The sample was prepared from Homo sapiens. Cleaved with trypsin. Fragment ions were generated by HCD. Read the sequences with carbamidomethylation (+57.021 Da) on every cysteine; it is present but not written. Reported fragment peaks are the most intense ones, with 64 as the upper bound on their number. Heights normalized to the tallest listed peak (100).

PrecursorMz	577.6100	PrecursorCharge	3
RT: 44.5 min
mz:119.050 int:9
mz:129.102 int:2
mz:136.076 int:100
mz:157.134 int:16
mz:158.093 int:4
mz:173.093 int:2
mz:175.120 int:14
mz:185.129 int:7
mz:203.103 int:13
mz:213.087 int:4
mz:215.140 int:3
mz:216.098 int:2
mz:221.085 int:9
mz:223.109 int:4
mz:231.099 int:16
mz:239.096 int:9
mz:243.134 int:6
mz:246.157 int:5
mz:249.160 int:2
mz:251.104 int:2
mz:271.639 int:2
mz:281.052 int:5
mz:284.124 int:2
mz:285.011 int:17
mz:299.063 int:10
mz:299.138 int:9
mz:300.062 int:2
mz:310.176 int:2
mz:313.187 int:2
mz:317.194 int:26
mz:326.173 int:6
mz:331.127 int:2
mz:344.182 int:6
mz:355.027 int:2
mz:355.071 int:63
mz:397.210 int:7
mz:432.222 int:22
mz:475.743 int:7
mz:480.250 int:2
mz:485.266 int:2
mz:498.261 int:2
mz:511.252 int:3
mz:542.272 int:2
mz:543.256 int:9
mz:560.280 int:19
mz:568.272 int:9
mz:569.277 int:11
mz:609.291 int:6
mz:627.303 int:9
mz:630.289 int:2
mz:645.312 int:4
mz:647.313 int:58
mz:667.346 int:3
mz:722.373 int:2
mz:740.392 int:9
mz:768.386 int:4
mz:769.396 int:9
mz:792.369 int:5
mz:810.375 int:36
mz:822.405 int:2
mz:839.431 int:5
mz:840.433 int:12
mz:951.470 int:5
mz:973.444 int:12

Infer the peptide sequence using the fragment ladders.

From precursor m/z 577.6100 and charge 3+, the neutral mass comes to 1729.808 Da.

y series, read from the C-terminus, starting from water plus a proton (19.018):
y1 175.120: +156.102 = R
y2 246.157: +71.037 = A
y3 317.194: +71.037 = A
y4 432.222: +115.028 = D
y5 560.280: +128.058 = Q
y6 647.313: +87.033 = S
y7 810.375: +163.062 = Y
y8 973.444: +163.069 = Y
MH+ minus the last y ion: 757.37 = a stretch of undetermined residues

The b ions, taken from the N-terminus, build up from a proton (1.007):
b2 231.099: +230.092 = a gap, perhaps E + T, or M + V
b3 344.182: +113.083 = L/I
b(n) 645.312: +301.130 = a stretch of undetermined residues

From b 645.312, y 973.444 and the neutral mass: 113.07 = L/I

Together the steps give [230.092]L[301.130]LYYSQDAAR, with each open stretch written as its mass. Read L as L or I.

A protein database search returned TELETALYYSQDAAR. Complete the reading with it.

TE accounts for the 230.092 gap (calc. 230.090).
ETA accounts for the 301.130 gap (calc. 301.127).
Total: 1729.816 Da calculated, 1729.808 Da from the precursor.

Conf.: 90%
Peak assignments: [(136.08, "immonium Y"), (157.13, "int. AL-28"), (158.09, "y1-17"), (173.09, "int. TA"), (175.12, "y1"), (185.13, "int. AL"), (203.10, "a2"), (213.09, "b2-18"), (215.14, "int. EL-28"), (216.10, "int. SQ"), (223.11, "int. YS-28"), (231.10, "b2"), (243.13, "int. EL"), (246.16, "y2"), (251.10, "int. YS"), (271.64, "y5-18(2+)"), (317.19, "y3"), (326.17, "b3-18"), (331.13, "int. SQD"), (344.18, "b3"), (432.22, "y4"), (542.27, "y5-18"), (543.26, "y5-17"), (560.28, "y5"), (627.30, "b6-18"), (630.29, "y6-17"), (645.31, "b6"), (647.31, "y6"), (740.39, "b7-18"), (792.37, "y7-18"), (810.38, "y7"), (973.44, "y8")]